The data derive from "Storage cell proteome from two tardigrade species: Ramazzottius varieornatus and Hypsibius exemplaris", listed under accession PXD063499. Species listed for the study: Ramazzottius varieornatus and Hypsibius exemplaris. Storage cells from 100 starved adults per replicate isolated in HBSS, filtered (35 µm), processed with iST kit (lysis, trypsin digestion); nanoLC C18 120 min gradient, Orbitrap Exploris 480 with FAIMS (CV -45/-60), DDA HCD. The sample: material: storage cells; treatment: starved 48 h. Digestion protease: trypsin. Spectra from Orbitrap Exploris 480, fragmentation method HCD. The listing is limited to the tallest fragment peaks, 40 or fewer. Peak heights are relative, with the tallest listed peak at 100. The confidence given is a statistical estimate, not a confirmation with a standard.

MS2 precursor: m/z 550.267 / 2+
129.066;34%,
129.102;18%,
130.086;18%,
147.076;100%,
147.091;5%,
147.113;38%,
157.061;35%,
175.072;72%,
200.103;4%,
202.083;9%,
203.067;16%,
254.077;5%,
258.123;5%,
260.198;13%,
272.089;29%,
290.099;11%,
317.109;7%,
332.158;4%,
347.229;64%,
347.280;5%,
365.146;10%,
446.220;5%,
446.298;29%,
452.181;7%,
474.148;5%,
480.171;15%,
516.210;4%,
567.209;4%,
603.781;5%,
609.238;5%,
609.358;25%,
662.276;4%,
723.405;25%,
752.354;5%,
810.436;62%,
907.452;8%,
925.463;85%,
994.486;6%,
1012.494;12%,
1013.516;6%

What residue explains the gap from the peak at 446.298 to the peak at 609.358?
A difference of 163.060 is observed; it matches tyrosine (Y), residue mass 163.063.

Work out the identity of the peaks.
129.102 y1-H2O | 130.086 y1-NH3 | 147.076 a2 | 147.113 y1 | 157.061 b2-H2O | 175.072 b2 | 202.083 int. SN | 203.067 int. SD | 260.198 y2 | 272.089 b3-H2O | 290.099 b3 | 317.109 int. DSN | 347.229 y3 | 365.146 int. SNY | 446.298 y4 | 474.148 b5-NH3 | 480.171 int. DSNY | 609.358 y5 | 723.405 y6 | 810.436 y7 | 907.452 y8-H2O | 925.463 y8 | 994.486 y9-H2O | 1012.494 y9

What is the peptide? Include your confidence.
SSDSNYVSIK (99%)

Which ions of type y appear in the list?
y1, y2, y3, y4, y5, y6, y7, y8 and y9.

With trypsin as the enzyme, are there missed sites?
The peptide contains none.

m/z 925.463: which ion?
Identity of m/z 925.463: y8 - the last 8 residues (DSNYVSIK), charge 1+.

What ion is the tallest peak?
The ion a2 accounts for m/z 147.076: the first 2 residues (SS), charge 1+, minus CO.